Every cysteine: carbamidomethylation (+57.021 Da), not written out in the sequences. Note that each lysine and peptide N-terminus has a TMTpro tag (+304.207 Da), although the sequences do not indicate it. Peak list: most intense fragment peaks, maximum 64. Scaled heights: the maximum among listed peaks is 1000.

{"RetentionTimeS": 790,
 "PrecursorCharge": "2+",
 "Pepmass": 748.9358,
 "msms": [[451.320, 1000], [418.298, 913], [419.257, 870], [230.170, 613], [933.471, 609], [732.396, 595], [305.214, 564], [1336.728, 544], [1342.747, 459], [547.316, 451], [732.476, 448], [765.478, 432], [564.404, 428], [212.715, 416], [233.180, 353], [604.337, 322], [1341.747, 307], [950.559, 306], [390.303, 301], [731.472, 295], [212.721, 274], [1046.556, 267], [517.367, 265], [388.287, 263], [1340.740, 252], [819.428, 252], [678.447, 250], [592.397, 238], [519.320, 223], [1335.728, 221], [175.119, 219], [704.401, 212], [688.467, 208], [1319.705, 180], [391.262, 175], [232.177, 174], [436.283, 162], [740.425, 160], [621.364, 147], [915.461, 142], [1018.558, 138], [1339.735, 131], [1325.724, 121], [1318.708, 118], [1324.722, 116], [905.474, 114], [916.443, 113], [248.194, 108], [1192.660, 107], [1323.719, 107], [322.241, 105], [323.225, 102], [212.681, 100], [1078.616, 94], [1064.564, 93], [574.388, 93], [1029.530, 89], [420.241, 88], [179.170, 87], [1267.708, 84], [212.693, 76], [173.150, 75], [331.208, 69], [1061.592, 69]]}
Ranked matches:
1) NQGQSNLK (prob. 0.99)
Modifications: only the fixed ones
Elemental formula: C51[13C]14H111N15[15N]4O20
Monoisotopic mass: 1495.8604 Da
Error: -2.2 ppm
Backbone bonds with an ion: 7 of 7
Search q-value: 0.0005
Taxon: Rattus norvegicus
Measured neutral mass: 1495.857 Da
Fragment assignments: y1 = 451.320, b1 = 419.257, b6 = 933.471, b4 = 732.396, intact tag = 305.214, b2 = 547.316, y4 = 765.478, y2 = 564.404, b3 = 604.337, y6 = 950.559, b7 = 1046.556, b5 = 819.428, y3 = 678.447, a2 = 519.320, a4 = 704.401, a1 = 391.262, prec-NH3++ = 740.425, b6-H2O = 915.461, a7 = 1018.558, a6 = 905.474, b6-NH3 = 916.443, y7 = 1078.616, b7-NH3 = 1029.530, y7-NH3 = 1061.592

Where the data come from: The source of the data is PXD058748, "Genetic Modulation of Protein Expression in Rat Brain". Species of origin: Rattus norvegicus. Sample conditions: material: whole brain. The digesting enzyme was trypsin. Which instrument and fragmentation? Orbitrap Fusion and HCD.